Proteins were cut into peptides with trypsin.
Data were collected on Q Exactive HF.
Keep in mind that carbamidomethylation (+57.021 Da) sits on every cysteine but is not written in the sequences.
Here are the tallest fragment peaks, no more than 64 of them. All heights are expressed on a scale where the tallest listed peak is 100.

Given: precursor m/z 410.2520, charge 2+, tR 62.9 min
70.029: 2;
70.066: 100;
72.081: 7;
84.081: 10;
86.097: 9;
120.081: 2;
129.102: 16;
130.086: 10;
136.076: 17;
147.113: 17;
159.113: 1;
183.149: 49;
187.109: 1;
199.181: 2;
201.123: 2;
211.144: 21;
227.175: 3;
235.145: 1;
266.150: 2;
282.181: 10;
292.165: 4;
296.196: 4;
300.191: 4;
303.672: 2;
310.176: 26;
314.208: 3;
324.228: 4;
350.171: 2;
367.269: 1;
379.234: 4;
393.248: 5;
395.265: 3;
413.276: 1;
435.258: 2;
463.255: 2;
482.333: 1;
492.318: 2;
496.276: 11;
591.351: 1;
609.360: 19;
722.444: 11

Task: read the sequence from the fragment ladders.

A precursor at m/z 410.2520 with charge 2+ means a neutral mass of 818.489 Da.

y ions in order from the C-terminus, measured from water plus a proton (19.018):
y1 147.113: +128.095 = K
y2 310.176: +163.063 = Y
y4 496.276: +186.100 = perhaps S + V (order unknown)
y5 609.360: +113.084 = L/I
y6 722.444: +113.084 = L/I
Last y ion to whole peptide (MH+): 97.05 = P

b ions: N-terminus first, starting mass one proton (1.007):
b2 211.144: +210.137 = perhaps L/I + P (order unknown)
b3 324.228: +113.084 = L/I

Together the steps give PLL[186.100]YK, with each open stretch written as its mass. L is written for L/I.

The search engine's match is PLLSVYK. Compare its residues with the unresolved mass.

186.100 = SV (calculated 186.100)
Calculated mass 818.490 Da; observed 818.489 Da.

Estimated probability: 0.99
Labelled peaks: imm. P 70.066, imm. V 72.081, imm. K-17 84.081, imm. L/I 86.097, y1-18 129.102, y1-17 130.086, imm. Y 136.076, y1 147.113, internal SV-28 159.113, a2 183.149, internal SV 187.109, internal LL-28 199.181, internal LS 201.123, b2 211.144, internal LL 227.175, internal LSV-18 282.181, y2-18 292.165, internal LLS-18 296.196, internal LSV 300.191, y2 310.176, internal LLS 314.208, b3 324.228, internal SVY 350.171, b4-18 393.248, internal LLSV 413.276, internal LSVY 463.255, b5-18 492.318, y4 496.276, y5-18 591.351, y5 609.360, y6 722.444